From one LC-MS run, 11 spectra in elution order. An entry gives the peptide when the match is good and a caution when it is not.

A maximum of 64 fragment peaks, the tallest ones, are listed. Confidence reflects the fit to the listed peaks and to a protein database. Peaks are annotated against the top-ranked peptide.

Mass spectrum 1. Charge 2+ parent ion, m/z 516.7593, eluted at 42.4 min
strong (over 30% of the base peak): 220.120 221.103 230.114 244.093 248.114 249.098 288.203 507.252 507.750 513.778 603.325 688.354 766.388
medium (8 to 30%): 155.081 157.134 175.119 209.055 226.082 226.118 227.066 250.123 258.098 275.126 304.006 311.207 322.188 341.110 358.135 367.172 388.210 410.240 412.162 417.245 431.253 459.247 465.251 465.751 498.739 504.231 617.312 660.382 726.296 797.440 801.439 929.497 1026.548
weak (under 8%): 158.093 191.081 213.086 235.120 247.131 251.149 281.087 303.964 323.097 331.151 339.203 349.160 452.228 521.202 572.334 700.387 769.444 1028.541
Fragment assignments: y1-NH3 158.093; y1 175.119; b2-H2O 248.114; b2-NH3 249.098; y2 288.203; b3-NH3 412.162; y3 417.245; y6^2+ 452.228; parent-H2O^2+ 507.252; parent-H2O^2+ isotope 507.750; y4 603.325; b5-H2O 726.296; y5 766.388
Candidate peptides:
1. QHYWELR via the M+1 peak (99%)

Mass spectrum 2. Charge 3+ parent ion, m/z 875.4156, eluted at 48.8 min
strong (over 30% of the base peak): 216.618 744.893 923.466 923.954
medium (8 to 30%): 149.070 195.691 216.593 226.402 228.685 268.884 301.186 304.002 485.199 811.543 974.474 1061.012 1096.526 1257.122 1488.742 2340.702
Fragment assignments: y3 301.186; b5-H2O 485.199; y14^2+ 744.893; y17^2+ 923.466; y20^2+ 1061.012; y21^2+ 1096.526
Candidate peptides:
1. ESNTASSTPMEPQTTVVHNPVDGPK via the M+1 peak (60%)

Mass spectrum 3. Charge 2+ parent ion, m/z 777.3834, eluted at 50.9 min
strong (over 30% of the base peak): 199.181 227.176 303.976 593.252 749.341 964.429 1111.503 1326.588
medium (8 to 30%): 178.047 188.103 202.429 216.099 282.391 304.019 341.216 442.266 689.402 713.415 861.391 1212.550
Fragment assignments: internal NT-CO 188.103; a2 199.181; internal NT 216.099; b2 227.176; b3 341.216; b4 442.266; y5 593.252; y7 749.341; y9 964.429; y10 1111.503; y11 1212.550; y12 1326.588
Candidate peptides:
1. LINTFSQGVEDSSR via the M+1 peak (90%)

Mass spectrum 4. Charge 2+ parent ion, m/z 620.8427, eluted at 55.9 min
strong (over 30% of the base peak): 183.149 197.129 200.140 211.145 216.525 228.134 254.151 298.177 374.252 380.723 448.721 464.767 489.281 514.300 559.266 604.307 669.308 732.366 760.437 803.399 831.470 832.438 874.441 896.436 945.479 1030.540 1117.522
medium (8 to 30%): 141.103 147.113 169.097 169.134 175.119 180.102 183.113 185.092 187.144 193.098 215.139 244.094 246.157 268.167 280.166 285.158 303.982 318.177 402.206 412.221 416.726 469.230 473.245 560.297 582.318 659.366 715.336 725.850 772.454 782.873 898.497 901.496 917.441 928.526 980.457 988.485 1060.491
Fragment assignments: y1 147.113; a2 183.149; b2 211.145; y3 318.177; b4 469.230; y5 560.297; b5 582.318; y6 659.366; y7 772.454; y8 901.496; y9 1030.540
Candidate peptides:
1. PIEEIVIENGK (90%)

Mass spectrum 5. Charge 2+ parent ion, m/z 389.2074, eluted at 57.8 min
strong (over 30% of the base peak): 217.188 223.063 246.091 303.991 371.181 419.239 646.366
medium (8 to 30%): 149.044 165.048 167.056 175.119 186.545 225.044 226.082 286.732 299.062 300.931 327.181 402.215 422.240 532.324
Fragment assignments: y1 175.119; b3 246.091; y3-NH3 402.215; y3 419.239; y4 532.324
Candidate peptides:
1. GGMLFPR (85%)

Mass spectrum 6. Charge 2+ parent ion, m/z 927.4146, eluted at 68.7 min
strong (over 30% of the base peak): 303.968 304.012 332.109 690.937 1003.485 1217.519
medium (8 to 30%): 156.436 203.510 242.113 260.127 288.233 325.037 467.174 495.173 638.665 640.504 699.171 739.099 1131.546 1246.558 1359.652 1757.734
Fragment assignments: b3 332.109; a4 467.174; b4 495.173; y8 1003.485; y9 1131.546; y10 1246.558; y11 1359.652
Candidate peptides:
1. TDDYLDQPC(cam)IETIN(deam)R (70%)

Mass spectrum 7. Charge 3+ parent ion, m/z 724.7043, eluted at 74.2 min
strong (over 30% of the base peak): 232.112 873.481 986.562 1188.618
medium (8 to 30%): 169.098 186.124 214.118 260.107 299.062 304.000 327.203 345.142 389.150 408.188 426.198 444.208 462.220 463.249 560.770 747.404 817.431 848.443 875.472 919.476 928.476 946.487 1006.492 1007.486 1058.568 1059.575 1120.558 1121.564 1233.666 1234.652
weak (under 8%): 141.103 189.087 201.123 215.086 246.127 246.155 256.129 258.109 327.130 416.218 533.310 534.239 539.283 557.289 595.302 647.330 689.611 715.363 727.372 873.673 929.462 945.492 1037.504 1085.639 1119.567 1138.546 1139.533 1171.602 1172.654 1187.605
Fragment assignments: a2 246.127; y9-NH3^2+ 416.218; y5 463.249; b10-H2O^2+ 560.770; b5 595.302; y8 747.404; y9 848.443; y10 919.476; b9 1037.504; b10 1138.546
Candidate peptides:
1. C(cam)LAIHPDMVTIATGQVAGTSK via the M+2 peak (80%)

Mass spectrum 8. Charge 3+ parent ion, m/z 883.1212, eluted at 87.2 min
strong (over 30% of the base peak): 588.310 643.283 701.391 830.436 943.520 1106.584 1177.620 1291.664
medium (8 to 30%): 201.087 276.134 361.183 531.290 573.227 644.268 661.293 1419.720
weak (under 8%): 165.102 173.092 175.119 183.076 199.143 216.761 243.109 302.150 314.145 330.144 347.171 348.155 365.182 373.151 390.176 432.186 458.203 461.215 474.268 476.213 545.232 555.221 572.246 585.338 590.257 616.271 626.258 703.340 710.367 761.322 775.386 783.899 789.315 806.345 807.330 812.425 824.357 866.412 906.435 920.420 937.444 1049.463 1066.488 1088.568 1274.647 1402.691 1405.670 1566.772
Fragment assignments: -
Candidate peptides: no reliable match

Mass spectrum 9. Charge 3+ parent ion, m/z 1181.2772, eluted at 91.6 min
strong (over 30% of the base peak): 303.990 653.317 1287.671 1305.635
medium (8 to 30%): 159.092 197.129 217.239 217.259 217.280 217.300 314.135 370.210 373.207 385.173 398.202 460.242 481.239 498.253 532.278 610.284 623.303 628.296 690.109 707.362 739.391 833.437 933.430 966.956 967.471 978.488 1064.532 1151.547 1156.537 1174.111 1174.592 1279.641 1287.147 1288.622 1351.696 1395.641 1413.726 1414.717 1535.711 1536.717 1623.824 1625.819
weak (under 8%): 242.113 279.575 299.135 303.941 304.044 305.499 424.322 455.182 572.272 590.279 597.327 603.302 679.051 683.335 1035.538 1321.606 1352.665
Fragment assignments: y12^2+ 707.362; b8 739.391; y20^2+ 1174.111; parent-H2O^3+ 1174.592; y22^2+ 1287.147; y23^2+ 1351.696; y12 1413.726; y14 1623.824
Candidate peptides:
1. AAVPTDALVEPEPQQLEQPIPLQEPTGFHM(ox)LK via the M+2 peak (60%)

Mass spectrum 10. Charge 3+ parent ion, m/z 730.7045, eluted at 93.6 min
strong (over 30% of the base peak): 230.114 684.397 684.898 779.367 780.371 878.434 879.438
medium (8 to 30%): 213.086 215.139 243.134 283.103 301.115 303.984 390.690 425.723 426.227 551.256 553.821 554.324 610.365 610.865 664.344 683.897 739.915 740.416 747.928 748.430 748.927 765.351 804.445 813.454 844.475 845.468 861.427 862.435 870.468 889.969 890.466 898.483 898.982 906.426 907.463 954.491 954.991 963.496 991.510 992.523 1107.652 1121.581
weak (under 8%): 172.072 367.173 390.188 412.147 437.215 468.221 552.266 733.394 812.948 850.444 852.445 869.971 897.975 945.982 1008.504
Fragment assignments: y8 844.475; a8 878.434; a8 isotope 879.438; b8 906.426
Candidate peptides:
1. RTLDSGFEFQYPDLTSALK via the M+2 peak (60%)

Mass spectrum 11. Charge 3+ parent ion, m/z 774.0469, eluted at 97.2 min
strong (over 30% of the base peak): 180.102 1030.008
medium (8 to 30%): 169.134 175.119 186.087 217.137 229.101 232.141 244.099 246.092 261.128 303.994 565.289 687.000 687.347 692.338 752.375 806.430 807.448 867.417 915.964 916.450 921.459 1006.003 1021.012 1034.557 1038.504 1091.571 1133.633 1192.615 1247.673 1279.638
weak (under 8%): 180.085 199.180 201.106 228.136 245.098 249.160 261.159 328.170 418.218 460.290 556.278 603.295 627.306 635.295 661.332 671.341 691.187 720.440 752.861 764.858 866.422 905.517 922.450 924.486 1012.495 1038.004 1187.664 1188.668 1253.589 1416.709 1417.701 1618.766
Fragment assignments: y1 175.119; y2 232.141; b2 261.128; internal PMV 328.170; y3 418.218; internal PMVLD 556.278; y4 565.289; y13^2+ 752.375; y6 806.430; y15^2+ 866.422; y16^2+ 915.964; y7 921.459; y18-H2O^2+ 1021.012; y18^2+ 1030.008; y8 1034.557; y9 1091.571; y10 1192.615; y11 1279.638; y12 1416.709; y12 isotope 1417.701; y14 1618.766
Candidate peptides:
1. LM(ox)PMVLDSHSTGIDLQFWGR via the M+1 peak (99%)

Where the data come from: Material from Danio rerio was analysed. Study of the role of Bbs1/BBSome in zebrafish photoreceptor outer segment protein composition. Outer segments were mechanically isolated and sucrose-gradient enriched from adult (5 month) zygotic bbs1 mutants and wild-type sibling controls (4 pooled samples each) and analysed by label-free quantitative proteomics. Experimental condition: material: photoreceptor outer segments (retina); genotype: bbs1 knockout; time: adult, 5 months; extract: sucrose gradient enriched outer segments. Protein cleavage by trypsin. How were the spectra acquired? On Q Exactive HF, using HCD.